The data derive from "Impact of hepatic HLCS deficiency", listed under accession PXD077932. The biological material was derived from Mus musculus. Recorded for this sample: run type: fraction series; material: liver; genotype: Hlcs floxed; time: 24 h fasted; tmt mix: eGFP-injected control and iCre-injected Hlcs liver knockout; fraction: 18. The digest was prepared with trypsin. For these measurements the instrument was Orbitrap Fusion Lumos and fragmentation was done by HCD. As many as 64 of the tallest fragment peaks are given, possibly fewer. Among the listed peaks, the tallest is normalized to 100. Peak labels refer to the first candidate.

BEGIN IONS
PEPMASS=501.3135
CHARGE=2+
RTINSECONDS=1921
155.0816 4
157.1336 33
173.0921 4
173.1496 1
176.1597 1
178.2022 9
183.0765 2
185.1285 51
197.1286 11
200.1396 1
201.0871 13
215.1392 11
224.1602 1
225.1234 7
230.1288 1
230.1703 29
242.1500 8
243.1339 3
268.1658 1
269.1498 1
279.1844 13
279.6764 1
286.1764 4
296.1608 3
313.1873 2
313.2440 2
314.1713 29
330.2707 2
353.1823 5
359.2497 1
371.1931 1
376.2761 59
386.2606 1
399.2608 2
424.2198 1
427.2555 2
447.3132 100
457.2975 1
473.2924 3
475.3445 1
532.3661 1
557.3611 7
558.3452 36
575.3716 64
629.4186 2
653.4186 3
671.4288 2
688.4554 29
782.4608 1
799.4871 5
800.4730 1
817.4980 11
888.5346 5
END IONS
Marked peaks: 157.1336 (a2) | 173.0921 (int AE-CO) | 183.0765 (int AE-H2O) | 185.1285 (b2) | 201.0871 (int AE) | 215.1392 (int EL-CO) | 225.1234 (int EL-H2O) | 230.1703 (tag ion) | 242.1500 (int LQ) | 243.1339 (int EL) | 286.1764 (a3) | 296.1608 (b3-H2O) | 313.1873 (int LQA) | 314.1713 (b3) | 353.1823 (int ELQ-H2O) | 359.2497 (y1-NH3) | 371.1931 (int ELQ) | 376.2761 (y1) | 399.2608 (a4) | 427.2555 (b4) | 447.3132 (y2) | 557.3611 (y3-H2O) | 558.3452 (y3-NH3) | 575.3716 (y3) | 671.4288 (y4-NH3) | 688.4554 (y4) | 799.4871 (y5-H2O) | 800.4730 (y5-NH3) | 817.4980 (y5) | 888.5346 (y6)
Match: LAELQAK(+229.16) (99%)
Formula: C42[13C]4H81N10[15N]O13
Error: +0.5 ppm
Intensity explained: 89%
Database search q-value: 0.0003
Precursor neutral mass: 1000.612 Da
Residues whose order the peaks leave open: none